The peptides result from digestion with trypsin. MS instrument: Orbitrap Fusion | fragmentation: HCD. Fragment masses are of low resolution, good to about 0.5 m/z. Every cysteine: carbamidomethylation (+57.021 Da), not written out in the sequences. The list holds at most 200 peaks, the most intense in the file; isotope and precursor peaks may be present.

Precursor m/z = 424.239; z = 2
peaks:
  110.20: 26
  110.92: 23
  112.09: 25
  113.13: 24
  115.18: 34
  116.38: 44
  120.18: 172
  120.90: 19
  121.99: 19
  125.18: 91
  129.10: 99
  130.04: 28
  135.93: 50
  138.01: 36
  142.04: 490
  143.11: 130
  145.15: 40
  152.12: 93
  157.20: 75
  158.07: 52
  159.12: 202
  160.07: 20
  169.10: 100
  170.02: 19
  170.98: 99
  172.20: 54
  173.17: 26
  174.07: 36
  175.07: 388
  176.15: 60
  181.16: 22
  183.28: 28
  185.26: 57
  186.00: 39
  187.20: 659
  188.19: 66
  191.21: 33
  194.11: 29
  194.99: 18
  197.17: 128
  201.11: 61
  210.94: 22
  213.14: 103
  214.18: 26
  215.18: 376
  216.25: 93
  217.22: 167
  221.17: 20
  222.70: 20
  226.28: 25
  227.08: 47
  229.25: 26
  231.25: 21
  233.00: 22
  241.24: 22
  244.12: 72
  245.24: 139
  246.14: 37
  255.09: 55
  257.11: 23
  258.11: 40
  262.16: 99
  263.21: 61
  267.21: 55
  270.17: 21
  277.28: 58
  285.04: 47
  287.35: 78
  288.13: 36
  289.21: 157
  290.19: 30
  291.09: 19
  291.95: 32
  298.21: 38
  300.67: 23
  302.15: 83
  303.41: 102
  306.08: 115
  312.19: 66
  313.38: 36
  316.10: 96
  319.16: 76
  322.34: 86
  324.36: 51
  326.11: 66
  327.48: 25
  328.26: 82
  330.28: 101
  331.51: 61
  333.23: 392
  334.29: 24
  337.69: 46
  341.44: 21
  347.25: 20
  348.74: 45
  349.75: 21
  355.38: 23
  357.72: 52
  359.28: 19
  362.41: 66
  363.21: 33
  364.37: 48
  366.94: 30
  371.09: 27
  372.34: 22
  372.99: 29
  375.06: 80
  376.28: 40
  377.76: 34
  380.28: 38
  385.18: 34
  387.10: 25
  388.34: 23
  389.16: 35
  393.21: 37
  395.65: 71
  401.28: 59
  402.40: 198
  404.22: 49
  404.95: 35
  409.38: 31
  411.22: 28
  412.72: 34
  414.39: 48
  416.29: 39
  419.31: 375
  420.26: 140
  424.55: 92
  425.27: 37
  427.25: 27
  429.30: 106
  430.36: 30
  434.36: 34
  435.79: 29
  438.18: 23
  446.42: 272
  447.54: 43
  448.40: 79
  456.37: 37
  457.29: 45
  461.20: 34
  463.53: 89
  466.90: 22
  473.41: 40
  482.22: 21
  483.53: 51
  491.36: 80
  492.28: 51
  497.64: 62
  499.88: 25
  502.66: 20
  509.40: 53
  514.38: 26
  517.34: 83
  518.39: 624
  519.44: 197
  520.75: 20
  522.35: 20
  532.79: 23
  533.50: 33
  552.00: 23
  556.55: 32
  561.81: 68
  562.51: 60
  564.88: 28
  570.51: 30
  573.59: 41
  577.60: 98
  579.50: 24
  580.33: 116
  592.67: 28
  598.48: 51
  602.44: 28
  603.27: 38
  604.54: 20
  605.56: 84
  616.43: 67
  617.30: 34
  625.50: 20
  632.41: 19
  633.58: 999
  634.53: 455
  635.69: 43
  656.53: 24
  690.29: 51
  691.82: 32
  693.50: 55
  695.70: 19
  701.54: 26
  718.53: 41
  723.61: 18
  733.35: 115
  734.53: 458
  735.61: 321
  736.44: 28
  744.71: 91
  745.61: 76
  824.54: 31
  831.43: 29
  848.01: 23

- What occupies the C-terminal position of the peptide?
  It is arginine (R).

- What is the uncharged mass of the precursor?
  That works out to 846.463 Da: (m/z − 1.00728) × 2.

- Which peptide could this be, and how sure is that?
  ITDVLMR
Assignment confidence: very strong, 99%

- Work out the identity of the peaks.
  y1 175.07, a2 187.20, b2-H2O 197.17, b2 215.18, y2-NH3 289.21, a3 302.15, y2 306.08, b3 330.28, y3 419.31, y3 M+1 420.26, b4 429.30, b4 M+1 430.36, y4 518.39, y4 M+1 519.44, y5 633.58, y5 M+1 634.53, y6 734.53

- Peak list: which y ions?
  y1, y2, y3, y4, y5 and y6.

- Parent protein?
  Aminotransferase (BK022_13195, A0A1S1P8P9), residues 189 to 195; it is shared, with other genes numbering 1.

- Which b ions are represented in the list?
  b2, b3 and b4.